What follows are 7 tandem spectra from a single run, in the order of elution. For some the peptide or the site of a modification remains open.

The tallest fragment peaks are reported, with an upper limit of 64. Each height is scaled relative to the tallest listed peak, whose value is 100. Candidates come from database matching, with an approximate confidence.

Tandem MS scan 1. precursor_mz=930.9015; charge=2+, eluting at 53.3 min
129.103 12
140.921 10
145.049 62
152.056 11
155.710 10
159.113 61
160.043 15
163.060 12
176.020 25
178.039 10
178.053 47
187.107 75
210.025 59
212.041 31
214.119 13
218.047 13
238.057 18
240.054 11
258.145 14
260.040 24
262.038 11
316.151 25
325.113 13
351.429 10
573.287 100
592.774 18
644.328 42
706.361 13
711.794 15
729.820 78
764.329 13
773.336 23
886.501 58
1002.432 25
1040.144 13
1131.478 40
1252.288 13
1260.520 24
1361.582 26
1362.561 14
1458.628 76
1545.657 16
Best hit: SVESPTEEDDQAPAEEK
Conf.: confident, 99%
Other candidates: n/a
Peaks accounted for:
129.103 12 y1-H2O
140.921 10 ?
145.049 62 ?
152.056 11 ?
155.710 10 ?
159.113 61 a2
160.043 15 ?
163.060 12 ?
176.020 25 ?
178.039 10 ?
178.053 47 ?
187.107 75 b2
210.025 59 ?
212.041 31 ?
214.119 13 ?
218.047 13 ?
238.057 18 ?
240.054 11 ?
258.145 14 y2-H2O
260.040 24 ?
262.038 11 ?
316.151 25 b3
325.113 13 ?
351.429 10 ?
573.287 100 y5
592.774 18 ?
644.328 42 y6
706.361 13 ?
711.794 15 ?
729.820 78 y13²⁺
764.329 13 y14-H2O²⁺
773.336 23 y14²⁺
886.501 58 ?
1002.432 25 y9
1040.144 13 ?
1131.478 40 y10
1252.288 13 ?
1260.520 24 y11
1361.582 26 y12
1362.561 14 ?
1458.628 76 y13
1545.657 16 y14

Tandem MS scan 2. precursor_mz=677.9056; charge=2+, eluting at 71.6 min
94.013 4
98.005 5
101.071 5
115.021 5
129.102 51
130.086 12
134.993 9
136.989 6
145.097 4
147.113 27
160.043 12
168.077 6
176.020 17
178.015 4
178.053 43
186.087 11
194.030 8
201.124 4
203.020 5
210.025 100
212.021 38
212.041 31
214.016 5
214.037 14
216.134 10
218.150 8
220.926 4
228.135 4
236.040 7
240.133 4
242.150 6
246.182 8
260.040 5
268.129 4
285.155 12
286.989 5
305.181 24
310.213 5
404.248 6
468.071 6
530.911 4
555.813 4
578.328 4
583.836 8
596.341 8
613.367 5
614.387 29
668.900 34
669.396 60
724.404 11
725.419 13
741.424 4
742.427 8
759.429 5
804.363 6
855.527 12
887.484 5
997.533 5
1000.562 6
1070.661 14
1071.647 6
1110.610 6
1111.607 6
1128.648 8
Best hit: QGVSKLQPLVSAK
Conf.: confident, 99%
Other candidates: n/a
Peaks accounted for:
94.013 4 ?
98.005 5 ?
101.071 5 a1
115.021 5 ?
129.102 51 y1-H2O
130.086 12 y1-NH3
134.993 9 ?
136.989 6 ?
145.097 4 ?
147.113 27 y1
160.043 12 ?
168.077 6 b2-H2O
176.020 17 ?
178.015 4 ?
178.053 43 ?
186.087 11 b2
194.030 8 ?
201.124 4 y2-NH3
203.020 5 ?
210.025 100 ?
212.021 38 ?
212.041 31 ?
214.016 5 ?
214.037 14 ?
216.134 10 ?
218.150 8 y2
220.926 4 ?
228.135 4 ?
236.040 7 ?
240.133 4 ?
242.150 6 ?
246.182 8 ?
260.040 5 ?
268.129 4 b3-NH3
285.155 12 b3
286.989 5 ?
305.181 24 y3
310.213 5 PLV internal
404.248 6 y4
468.071 6 ?
530.911 4 ?
555.813 4 ?
578.328 4 ?
583.836 8 ?
596.341 8 b6-NH3
613.367 5 b6
614.387 29 y6
668.900 34 precursor-H2O²⁺
669.396 60 precursor-NH3²⁺
724.404 11 b7-NH3
725.419 13 y7-NH3
741.424 4 b7
742.427 8 ?
759.429 5 ?
804.363 6 ?
855.527 12 y8
887.484 5 ?
997.533 5 ?
1000.562 6 ?
1070.661 14 y10
1071.647 6 ?
1110.610 6 ?
1111.607 6 ?
1128.648 8 ?

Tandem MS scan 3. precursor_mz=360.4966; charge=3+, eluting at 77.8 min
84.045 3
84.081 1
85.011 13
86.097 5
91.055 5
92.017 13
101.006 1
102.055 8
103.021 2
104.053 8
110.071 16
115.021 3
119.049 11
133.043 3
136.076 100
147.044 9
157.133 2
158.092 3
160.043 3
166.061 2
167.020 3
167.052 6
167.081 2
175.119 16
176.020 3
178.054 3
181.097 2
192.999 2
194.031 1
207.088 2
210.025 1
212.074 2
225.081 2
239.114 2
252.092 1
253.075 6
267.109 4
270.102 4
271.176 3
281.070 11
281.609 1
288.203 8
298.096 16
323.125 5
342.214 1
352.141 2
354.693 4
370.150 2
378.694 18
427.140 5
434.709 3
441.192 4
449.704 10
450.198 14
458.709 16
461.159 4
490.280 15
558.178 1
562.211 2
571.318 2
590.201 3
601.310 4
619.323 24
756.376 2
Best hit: YC(cam)HEMALR
Conf.: confident, 99%
Other candidates: n/a
Peaks accounted for:
84.045 3 imm. E-H2O
84.081 1 ?
85.011 13 ?
86.097 5 imm. L/I
91.055 5 ?
92.017 13 ?
101.006 1 ?
102.055 8 imm. E
103.021 2 ?
104.053 8 imm. M
110.071 16 imm. H
115.021 3 ?
119.049 11 ?
133.043 3 imm. C(cam)
136.076 100 imm. Y
147.044 9 ?
157.133 2 ?
158.092 3 y1-NH3
160.043 3 ?
166.061 2 ?
167.020 3 ?
167.052 6 ?
167.081 2 ?
175.119 16 y1
176.020 3 ?
178.054 3 ?
181.097 2 ?
192.999 2 ?
194.031 1 ?
207.088 2 ?
210.025 1 ?
212.074 2 ?
225.081 2 ?
239.114 2 HE-CO internal
252.092 1 ?
253.075 6 ?
267.109 4 HE internal
270.102 4 C(cam)H-CO internal
271.176 3 y2-NH3
281.070 11 ?
281.609 1 ?
288.203 8 y2
298.096 16 C(cam)H internal
323.125 5 ?
342.214 1 y3-NH3
352.141 2 ?
354.693 4 ?
370.150 2 ?
378.694 18 y6²⁺
427.140 5 C(cam)HE internal
434.709 3 ?
441.192 4 ?
449.704 10 y7-H2O²⁺
450.198 14 y7-NH3²⁺
458.709 16 y7²⁺
461.159 4 b3
490.280 15 y4
558.178 1 C(cam)HEM internal
562.211 2 a4
571.318 2 ?
590.201 3 b4
601.310 4 y5-H2O
619.323 24 y5
756.376 2 y6

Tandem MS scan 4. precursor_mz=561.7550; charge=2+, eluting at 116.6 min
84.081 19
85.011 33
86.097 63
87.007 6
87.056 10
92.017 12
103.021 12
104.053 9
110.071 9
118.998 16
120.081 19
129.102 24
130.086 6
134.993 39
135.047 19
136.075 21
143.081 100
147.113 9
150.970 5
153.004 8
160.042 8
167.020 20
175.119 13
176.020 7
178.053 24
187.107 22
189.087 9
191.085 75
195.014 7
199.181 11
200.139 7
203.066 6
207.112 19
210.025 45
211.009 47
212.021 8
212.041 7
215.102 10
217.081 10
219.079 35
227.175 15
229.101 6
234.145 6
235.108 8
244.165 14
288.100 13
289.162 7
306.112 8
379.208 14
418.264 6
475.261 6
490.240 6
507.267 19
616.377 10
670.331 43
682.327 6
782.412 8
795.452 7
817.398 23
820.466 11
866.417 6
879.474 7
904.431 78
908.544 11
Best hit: SMSFYQGFR
Conf.: confident, 99%
Other candidates: n/a
Peaks accounted for:
84.081 19 ?
85.011 33 ?
86.097 63 ?
87.007 6 ?
87.056 10 ?
92.017 12 ?
103.021 12 ?
104.053 9 imm. M
110.071 9 ?
118.998 16 ?
120.081 19 imm. F
129.102 24 ?
130.086 6 ?
134.993 39 ?
135.047 19 ?
136.075 21 imm. Y
143.081 100 ?
147.113 9 ?
150.970 5 ?
153.004 8 ?
160.042 8 ?
167.020 20 ?
175.119 13 y1
176.020 7 ?
178.053 24 ?
187.107 22 ?
189.087 9 ?
191.085 75 a2
195.014 7 ?
199.181 11 ?
200.139 7 ?
203.066 6 ?
207.112 19 ?
210.025 45 ?
211.009 47 ?
212.021 8 ?
212.041 7 ?
215.102 10 ?
217.081 10 ?
219.079 35 b2
227.175 15 ?
229.101 6 ?
234.145 6 ?
235.108 8 ?
244.165 14 ?
288.100 13 b3-H2O
289.162 7 ?
306.112 8 b3
379.208 14 y3
418.264 6 ?
475.261 6 ?
490.240 6 y4-NH3
507.267 19 y4
616.377 10 ?
670.331 43 y5
682.327 6 ?
782.412 8 ?
795.452 7 ?
817.398 23 y6
820.466 11 ?
866.417 6 ?
879.474 7 ?
904.431 78 y7
908.544 11 ?

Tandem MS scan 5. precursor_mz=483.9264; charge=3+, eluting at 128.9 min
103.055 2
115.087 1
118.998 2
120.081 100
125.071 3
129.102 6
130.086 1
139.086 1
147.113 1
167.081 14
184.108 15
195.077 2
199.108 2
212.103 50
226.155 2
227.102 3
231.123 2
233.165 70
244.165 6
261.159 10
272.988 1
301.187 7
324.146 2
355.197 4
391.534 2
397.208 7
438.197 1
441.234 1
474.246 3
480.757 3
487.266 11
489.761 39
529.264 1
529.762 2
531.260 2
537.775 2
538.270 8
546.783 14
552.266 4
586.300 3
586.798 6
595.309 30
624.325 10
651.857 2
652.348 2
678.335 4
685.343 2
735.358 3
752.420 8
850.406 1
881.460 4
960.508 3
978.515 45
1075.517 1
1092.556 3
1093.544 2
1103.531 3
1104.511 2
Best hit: FLPNPEKHWGPK
Conf.: confident, 99%
Other candidates: n/a
Peaks accounted for:
103.055 2 ?
115.087 1 ?
118.998 2 ?
120.081 100 imm. F
125.071 3 ?
129.102 6 y1-H2O
130.086 1 y1-NH3
139.086 1 ?
147.113 1 y1
167.081 14 ?
184.108 15 PN-CO internal
195.077 2 ?
199.108 2 PE-CO internal
212.103 50 PN internal
226.155 2 y2-H2O
227.102 3 PE internal
231.123 2 ?
233.165 70 a2
244.165 6 y2
261.159 10 b2
272.988 1 ?
301.187 7 y3
324.146 2 HW internal
355.197 4 PEK internal
391.534 2 ?
397.208 7 y10³⁺
438.197 1 PNPE internal
441.234 1 y7²⁺
474.246 3 ?
480.757 3 y8-H2O²⁺
487.266 11 y4
489.761 39 y8²⁺
529.264 1 ?
529.762 2 ?
531.260 2 ?
537.775 2 y9-H2O²⁺
538.270 8 y9-NH3²⁺
546.783 14 y9²⁺
552.266 4 ?
586.300 3 y10-H2O²⁺
586.798 6 y10-NH3²⁺
595.309 30 y10²⁺
624.325 10 y5
651.857 2 y11²⁺
652.348 2 ?
678.335 4 PEKHW internal
685.343 2 ?
735.358 3 PEKHWG internal
752.420 8 y6
850.406 1 ?
881.460 4 y7
960.508 3 y8-H2O
978.515 45 y8
1075.517 1 ?
1092.556 3 y9
1093.544 2 ?
1103.531 3 ?
1104.511 2 ?

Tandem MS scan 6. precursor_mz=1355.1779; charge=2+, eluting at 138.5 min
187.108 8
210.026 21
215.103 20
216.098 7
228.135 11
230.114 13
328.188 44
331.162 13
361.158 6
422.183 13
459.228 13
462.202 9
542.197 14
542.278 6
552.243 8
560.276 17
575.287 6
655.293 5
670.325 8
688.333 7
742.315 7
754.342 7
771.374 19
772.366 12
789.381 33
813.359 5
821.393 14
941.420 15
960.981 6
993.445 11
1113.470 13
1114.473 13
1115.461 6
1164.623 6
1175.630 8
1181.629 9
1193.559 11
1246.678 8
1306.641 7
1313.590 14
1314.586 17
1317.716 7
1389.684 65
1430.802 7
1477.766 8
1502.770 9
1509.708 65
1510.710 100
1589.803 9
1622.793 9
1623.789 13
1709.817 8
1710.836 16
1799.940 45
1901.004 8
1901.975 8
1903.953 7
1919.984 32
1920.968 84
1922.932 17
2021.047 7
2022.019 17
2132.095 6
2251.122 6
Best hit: VQLAETYLKEAALGDANADAINTGNF
Conf.: tentative, 60%
Other candidates: n/a
Peaks accounted for:
187.108 8 ?
210.026 21 ?
215.103 20 ?
216.098 7 ?
228.135 11 b2
230.114 13 ?
328.188 44 ?
331.162 13 ?
361.158 6 ?
422.183 13 ?
459.228 13 ?
462.202 9 ?
542.197 14 ?
542.278 6 ?
552.243 8 y5
560.276 17 ?
575.287 6 ?
655.293 5 ?
670.325 8 ?
688.333 7 ?
742.315 7 ?
754.342 7 ?
771.374 19 ?
772.366 12 ?
789.381 33 ?
813.359 5 ?
821.393 14 ?
941.420 15 ?
960.981 6 ?
993.445 11 ?
1113.470 13 ?
1114.473 13 ?
1115.461 6 ?
1164.623 6 ?
1175.630 8 b10
1181.629 9 ?
1193.559 11 ?
1246.678 8 b11
1306.641 7 ?
1313.590 14 ?
1314.586 17 ?
1317.716 7 b12
1389.684 65 ?
1430.802 7 b13
1477.766 8 ?
1502.770 9 ?
1509.708 65 ?
1510.710 100 ?
1589.803 9 ?
1622.793 9 ?
1623.789 13 ?
1709.817 8 ?
1710.836 16 ?
1799.940 45 ?
1901.004 8 ?
1901.975 8 ?
1903.953 7 ?
1919.984 32 ?
1920.968 84 ?
1922.932 17 ?
2021.047 7 ?
2022.019 17 ?
2132.095 6 ?
2251.122 6 ?

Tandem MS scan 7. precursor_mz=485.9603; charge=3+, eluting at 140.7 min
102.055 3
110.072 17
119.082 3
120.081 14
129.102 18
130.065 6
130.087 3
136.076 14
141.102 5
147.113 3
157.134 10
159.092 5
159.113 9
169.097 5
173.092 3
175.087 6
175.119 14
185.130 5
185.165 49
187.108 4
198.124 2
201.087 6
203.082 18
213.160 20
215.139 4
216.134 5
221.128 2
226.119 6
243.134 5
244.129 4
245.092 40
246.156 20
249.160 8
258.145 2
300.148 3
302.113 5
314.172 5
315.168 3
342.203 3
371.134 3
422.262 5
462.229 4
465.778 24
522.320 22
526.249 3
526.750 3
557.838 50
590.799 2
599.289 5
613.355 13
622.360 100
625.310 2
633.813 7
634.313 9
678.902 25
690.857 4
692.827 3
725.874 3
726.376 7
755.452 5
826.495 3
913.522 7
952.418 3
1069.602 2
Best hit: VLEALSASGLRALR
Conf.: confident, 99%
Other candidates: n/a
Peaks accounted for:
102.055 3 imm. E
110.072 17 ?
119.082 3 ?
120.081 14 ?
129.102 18 ?
130.065 6 ?
130.087 3 ?
136.076 14 ?
141.102 5 ?
147.113 3 ?
157.134 10 AL-CO internal
159.092 5 ?
159.113 9 ?
169.097 5 ?
173.092 3 EA-CO internal
175.087 6 ?
175.119 14 y1
185.130 5 AL internal
185.165 49 a2
187.108 4 ?
198.124 2 ?
201.087 6 EA internal
203.082 18 ?
213.160 20 b2
215.139 4 LE-CO internal
216.134 5 ?
221.128 2 ?
226.119 6 ?
243.134 5 LE internal
244.129 4 ?
245.092 40 ?
246.156 20 ?
249.160 8 ?
258.145 2 SGL internal
300.148 3 ?
302.113 5 ?
314.172 5 LEA internal
315.168 3 ?
342.203 3 b3
371.134 3 ?
422.262 5 y8²⁺
462.229 4 ?
465.778 24 y9²⁺
522.320 22 y10²⁺
526.249 3 ?
526.750 3 ?
557.838 50 y11²⁺
590.799 2 ?
599.289 5 ?
613.355 13 b6
622.360 100 y12²⁺
625.310 2 ?
633.813 7 ?
634.313 9 ?
678.902 25 y13²⁺
690.857 4 ?
692.827 3 ?
725.874 3 ?
726.376 7 ?
755.452 5 y7-NH3
826.495 3 y8-NH3
913.522 7 y9-NH3
952.418 3 ?
1069.602 2 ?

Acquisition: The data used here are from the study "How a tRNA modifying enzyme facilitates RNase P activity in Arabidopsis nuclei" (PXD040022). The sample is from Nicotiana benthamiana. The study examines protein partners of Arabidopsis nuclear RNase P and RNase Z, focusing on the tRNA methyltransferase TRM1A. Tagged Arabidopsis TRM1A (CFP-HA) was transiently expressed in Nicotiana benthamiana leaves, alone or together with FLAG-tagged nuclear RNase Z (TRZ3), and co-purifying proteins were identified by immunoprecipitation and mass spectrometry in triplicate. Recorded for this sample: material: leaves; extract: immunoprecipitation. The protease here was trypsin. Acquired on Q Exactive.